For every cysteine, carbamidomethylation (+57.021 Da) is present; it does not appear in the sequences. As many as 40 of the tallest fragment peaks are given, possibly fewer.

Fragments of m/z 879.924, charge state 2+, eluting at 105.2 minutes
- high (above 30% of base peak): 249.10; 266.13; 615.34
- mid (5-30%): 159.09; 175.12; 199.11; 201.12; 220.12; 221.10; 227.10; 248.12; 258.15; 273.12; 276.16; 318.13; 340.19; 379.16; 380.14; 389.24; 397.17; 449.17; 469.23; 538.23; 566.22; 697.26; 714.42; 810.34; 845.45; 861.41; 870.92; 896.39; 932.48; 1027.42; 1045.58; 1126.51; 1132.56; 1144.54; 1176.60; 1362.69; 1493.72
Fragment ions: 276.16 (y2 +EK), 389.24 (y3 +L), 615.34 (y5 +PE), 845.45 (y7 +MV), 932.48 (y8 +S), 1176.60 (y10 +ML), 1362.69 (y11 +W), 1493.72 (y12 +M), 266.13 (b2 +QH), 397.17 (b3 +M), 258.15 (y2-H2O), 248.12 (b2-H2O), 249.10 (b2-NH3), 379.16 (b3-H2O), 380.14 (b3-NH3), 566.22 (b4-NH3), 697.26 (b5-NH3), 810.34 (b6-NH3), 896.39 (b7-H2O), 1126.51 (b9-H2O), 870.92 (parent-H2O++), 199.11 (int(PE-CO)), 201.12 (int(LS)), 227.10 (int(PE)), 318.13 (int(MW)), 340.19 (int(PEL)), 449.17 (int(MWM)), 469.23 (int(PELE)), 159.09 (imm(W))
Sequence: QHMWMLSMVPELEK (0.99)
Modified residues: none
Molecular formula: C78H123N19O21S3
Theoretical neutral mass: 1757.8303 Da
Share of listed intensity explained: 83%
Backbone bonds with an ion: 8 of 13
Precursor neutral mass: 1757.833 Da
Stretches of unproven order: Q1-H2, M5-L6, M8-V9, P10-E11, E13-K14

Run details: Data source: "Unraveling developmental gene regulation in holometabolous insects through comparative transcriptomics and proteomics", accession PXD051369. Source species: Bombyx mori. For digestion, trypsin was used. MS instrument: Orbitrap Exploris 480 | fragmentation: HCD.